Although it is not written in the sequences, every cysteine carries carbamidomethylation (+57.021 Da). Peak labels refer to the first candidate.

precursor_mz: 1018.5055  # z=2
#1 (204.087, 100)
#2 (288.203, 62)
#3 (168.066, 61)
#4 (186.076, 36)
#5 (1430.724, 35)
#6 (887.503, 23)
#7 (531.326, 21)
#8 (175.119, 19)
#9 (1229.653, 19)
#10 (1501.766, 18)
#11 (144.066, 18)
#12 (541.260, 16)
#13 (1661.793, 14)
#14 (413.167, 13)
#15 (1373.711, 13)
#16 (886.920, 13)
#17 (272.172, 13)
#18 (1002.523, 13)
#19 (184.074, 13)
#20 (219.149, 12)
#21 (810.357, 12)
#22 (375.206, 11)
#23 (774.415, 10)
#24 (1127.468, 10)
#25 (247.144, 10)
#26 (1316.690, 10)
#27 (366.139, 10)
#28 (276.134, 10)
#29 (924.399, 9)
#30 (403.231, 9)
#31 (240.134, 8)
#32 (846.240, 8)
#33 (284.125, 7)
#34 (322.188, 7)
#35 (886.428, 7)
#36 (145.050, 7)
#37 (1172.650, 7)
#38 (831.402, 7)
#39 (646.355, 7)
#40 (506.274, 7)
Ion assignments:
y2	288.203
y14	1430.724
y7	887.503
y4	531.326
y1	175.119
y11	1229.653
y15	1501.766
y16	1661.793
y13	1373.711
y17-NH3++	886.920
y8	1002.523
a2	219.149
b3	375.206
y6	774.415
b2	247.144
y12	1316.690
internal FQ	276.134
y3	403.231
y17-H2O++	886.428
y16++	831.402
y5	646.355
Possible sequences:
  VFQCAGGSGGLDIQDKDIR	fairly high, 90%
Modified residues: only the fixed ones
Elemental formula: C85H138N26O30S
Mass error: +8.4 ppm
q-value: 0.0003
Source protein: Uncharacterized protein (M513_06715, A0A085NKC8)
Taxon: Trichuris suis
Neutral mass: 2034.996 Da
Order not shown by the fragments: V1-F2, G9-L11

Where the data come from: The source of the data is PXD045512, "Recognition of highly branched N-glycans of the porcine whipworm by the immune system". The specimen is from Trichuris suis. Proteins were proteolysed with trypsin. The instrument was Q Exactive.